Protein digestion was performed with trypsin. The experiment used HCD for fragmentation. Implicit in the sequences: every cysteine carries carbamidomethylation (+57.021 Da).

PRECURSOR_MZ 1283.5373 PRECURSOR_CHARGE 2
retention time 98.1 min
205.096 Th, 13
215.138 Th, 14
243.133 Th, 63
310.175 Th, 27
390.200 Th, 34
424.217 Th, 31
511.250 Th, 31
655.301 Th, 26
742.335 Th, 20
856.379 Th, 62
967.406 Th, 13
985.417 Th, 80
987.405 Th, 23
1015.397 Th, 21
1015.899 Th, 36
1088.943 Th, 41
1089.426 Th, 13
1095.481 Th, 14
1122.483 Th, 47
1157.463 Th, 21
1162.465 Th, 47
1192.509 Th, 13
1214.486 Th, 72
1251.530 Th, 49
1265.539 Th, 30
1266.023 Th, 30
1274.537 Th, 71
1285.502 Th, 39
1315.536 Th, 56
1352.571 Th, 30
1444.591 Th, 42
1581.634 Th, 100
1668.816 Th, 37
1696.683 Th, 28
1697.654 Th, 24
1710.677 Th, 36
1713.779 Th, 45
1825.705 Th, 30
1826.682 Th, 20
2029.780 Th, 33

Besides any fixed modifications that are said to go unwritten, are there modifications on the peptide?
No.

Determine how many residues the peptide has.
Residue count: 24.

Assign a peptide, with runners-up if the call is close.
LEFFGFEDHETGGDEGGSGSSNYK
Confidence: 99%

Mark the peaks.
310.175 (y2), 424.217 (y3), 511.250 (y4), 655.301 (y6), 742.335 (y7), 856.379 (y9), 1157.463 (y12), 1214.486 (y13), 1315.536 (y14), 1444.591 (y15), 1696.683 (y17), 1825.705 (y18), 2029.780 (y20), 1015.397 (y20++), 1088.943 (y21++), 1162.465 (y22++), 243.133 (b2), 390.200 (b3), 985.417 (b8), 1122.483 (b9), 1251.530 (b10), 1352.571 (b11), 1581.634 (b14), 1710.677 (b15), 967.406 (b8-H2O), 215.138 (a2), 1274.537 (precursor-H2O++), 205.096 (internal FG), 1015.899 (y20++ M+1)